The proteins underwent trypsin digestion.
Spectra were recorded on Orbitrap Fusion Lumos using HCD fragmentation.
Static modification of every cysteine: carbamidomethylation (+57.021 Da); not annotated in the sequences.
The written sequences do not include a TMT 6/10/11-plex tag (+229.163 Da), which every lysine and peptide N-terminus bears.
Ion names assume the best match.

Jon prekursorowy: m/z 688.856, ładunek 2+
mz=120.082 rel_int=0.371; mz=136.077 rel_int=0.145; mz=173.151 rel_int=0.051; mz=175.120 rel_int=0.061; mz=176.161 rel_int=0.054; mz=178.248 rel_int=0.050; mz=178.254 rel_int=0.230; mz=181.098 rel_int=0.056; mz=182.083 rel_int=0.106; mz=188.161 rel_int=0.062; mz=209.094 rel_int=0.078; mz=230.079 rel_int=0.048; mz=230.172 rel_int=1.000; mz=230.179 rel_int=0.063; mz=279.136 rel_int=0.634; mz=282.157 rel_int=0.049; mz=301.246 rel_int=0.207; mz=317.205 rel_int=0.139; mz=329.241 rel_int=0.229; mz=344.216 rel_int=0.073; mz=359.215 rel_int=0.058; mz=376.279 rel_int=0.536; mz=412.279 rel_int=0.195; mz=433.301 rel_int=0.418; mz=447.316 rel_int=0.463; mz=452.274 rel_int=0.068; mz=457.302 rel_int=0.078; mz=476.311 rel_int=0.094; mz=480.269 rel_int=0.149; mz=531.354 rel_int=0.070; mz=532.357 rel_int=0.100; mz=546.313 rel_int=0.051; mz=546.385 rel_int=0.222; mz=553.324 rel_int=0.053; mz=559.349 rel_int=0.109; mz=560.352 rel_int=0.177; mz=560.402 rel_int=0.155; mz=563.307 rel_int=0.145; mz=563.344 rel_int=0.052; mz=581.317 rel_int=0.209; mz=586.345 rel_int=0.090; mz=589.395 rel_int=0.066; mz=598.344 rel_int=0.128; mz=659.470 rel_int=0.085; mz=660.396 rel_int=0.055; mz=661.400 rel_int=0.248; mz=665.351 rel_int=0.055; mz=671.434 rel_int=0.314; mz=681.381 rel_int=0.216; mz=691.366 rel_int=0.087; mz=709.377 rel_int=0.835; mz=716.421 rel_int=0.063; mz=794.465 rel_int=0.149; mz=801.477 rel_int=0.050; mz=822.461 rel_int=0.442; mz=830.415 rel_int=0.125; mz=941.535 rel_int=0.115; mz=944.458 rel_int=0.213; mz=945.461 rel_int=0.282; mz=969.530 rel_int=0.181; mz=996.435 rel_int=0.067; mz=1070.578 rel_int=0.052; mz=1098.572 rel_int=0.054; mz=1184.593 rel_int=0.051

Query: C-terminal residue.
That is tyrosine (Y).

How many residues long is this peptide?
A total of 9 residues.

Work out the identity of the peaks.
230.172,tag ion
709.377,b4
279.136,y2
822.461,b5
120.082,imm. F
681.381,a4
581.317,b3
969.530,b6
480.269,b2
794.465,a5
563.307,b3-H2O
136.077,imm. Y
317.205,b1
941.535,a6
182.083,y1
691.366,b4-H2O
452.274,a2
1098.572,b7
553.324,a3
1070.578,a7

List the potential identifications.
SYTQLFEPY
Posterior probability: 99%

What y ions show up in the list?
y1 and y2.

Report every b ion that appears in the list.
b1, b2, b3, b4, b5, b6 and b7.

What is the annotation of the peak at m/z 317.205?
What appears at m/z 317.205 is b1, namely the first residue (S), charge 1+.